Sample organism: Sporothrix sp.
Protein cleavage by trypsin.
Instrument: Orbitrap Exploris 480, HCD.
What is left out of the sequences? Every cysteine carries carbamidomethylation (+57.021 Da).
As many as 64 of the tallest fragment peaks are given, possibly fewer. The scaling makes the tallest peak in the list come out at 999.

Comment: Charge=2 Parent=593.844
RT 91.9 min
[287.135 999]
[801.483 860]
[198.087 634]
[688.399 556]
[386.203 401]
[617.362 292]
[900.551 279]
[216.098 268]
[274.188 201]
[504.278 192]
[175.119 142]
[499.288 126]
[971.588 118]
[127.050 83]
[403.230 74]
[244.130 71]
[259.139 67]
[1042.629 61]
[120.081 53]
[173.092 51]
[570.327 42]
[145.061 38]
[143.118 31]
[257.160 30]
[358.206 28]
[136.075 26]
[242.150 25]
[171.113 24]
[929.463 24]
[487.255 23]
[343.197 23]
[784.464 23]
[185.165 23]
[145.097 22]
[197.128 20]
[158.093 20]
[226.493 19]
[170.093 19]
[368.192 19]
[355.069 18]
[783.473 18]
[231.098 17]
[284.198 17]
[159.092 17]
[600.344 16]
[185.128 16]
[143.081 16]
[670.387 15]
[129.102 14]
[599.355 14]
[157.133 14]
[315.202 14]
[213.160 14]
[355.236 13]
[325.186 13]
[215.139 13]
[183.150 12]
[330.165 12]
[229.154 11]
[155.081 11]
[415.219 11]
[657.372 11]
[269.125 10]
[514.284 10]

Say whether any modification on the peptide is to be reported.
Yes, the peptide bears carbamylation on the N-terminus.

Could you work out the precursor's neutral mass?
Evaluating 2 × (m/z − 1.00728) gives 1185.673 Da.

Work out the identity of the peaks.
{"internal AA": 143.081, "internal AV-28": 143.118, "b_1": 145.061, "internal LA-28": 157.133, "y_1-17": 158.093, "internal AV": 171.113, "y_1": 175.119, "internal LA": 185.128, "internal VL-28": 185.165, "internal LT-18": 197.128, "b_2-18": 198.087, "internal VL": 213.160, "internal LT": 215.139, "b_2": 216.098, "internal TE": 231.098, "internal AAV": 242.150, "y_2-17": 257.160, "a_3": 259.139, "b_3-18": 269.125, "y_2": 274.188, "internal AVL": 284.198, "b_3": 287.135, "internal TEV": 330.165, "internal AAVL": 355.236, "a_4": 358.206, "b_4-18": 368.192, "b_4": 386.203, "y_3": 403.230, "internal ALTE": 415.219, "y_4-17": 487.255, "b_5": 499.288, "y_4": 504.278, "b_6": 570.327, "y_5-18": 599.355, "y_5": 617.362, "y_6-18": 670.387, "y_6": 688.399, "y_7-18": 783.473, "b_8": 784.464, "y_7": 801.483, "y_8": 900.551, "y_9": 971.588, "y_10": 1042.629}

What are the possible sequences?
- (+43.01)-TAAVLALTEVR (highly likely)

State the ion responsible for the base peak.
m/z 287.135 = b_3; the first 3 residues (TAA), charge 1+.

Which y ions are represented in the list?
y1, y2, y3, y4, y5, y6, y7, y8, y9 and y10.

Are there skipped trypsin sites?
Zero missed sites.

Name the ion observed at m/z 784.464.
m/z: 784.464 | Ion: b_8 | Description: the first 8 residues (TAAVLALT), charge 1+